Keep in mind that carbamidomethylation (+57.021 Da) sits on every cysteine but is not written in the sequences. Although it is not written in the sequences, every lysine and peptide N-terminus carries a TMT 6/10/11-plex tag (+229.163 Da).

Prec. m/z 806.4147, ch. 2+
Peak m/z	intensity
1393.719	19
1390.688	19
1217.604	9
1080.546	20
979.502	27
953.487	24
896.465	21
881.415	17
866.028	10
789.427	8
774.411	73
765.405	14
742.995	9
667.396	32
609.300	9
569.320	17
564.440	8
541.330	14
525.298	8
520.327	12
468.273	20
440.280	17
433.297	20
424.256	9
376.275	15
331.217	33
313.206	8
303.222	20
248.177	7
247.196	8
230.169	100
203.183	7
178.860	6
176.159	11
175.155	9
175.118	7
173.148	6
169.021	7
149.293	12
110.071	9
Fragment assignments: {"376.275": "y1+", "433.297": "y2+", "520.327": "y3+", "667.396": "y4+", "896.465": "y7+", "331.217": "b1+", "468.273": "b2+", "569.320": "b3+", "979.502": "y8-CH4SO+", "1080.546": "y9-CH4SO+", "1217.604": "y10-CH4SO+", "303.222": "a1+", "440.280": "a2+", "541.330": "a3+", "774.411": "p-CH4SO++", "110.071": "imm(H)", "230.169": "intact tag"}
ID: THTM[Oxidation]GGDFSGK (prob. 99%)
Calculated monoisotopic mass: 1610.8128 Da; Matched intensity: 66%; Backbone bonds with an ion: 8 of 10; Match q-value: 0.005; Residues the ladder does not order: G5-D7

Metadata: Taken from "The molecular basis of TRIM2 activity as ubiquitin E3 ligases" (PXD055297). Species listed for the study: Homo sapiens and Mus musculus. enzyme=trypsin. Precursors were fragmented using HCD.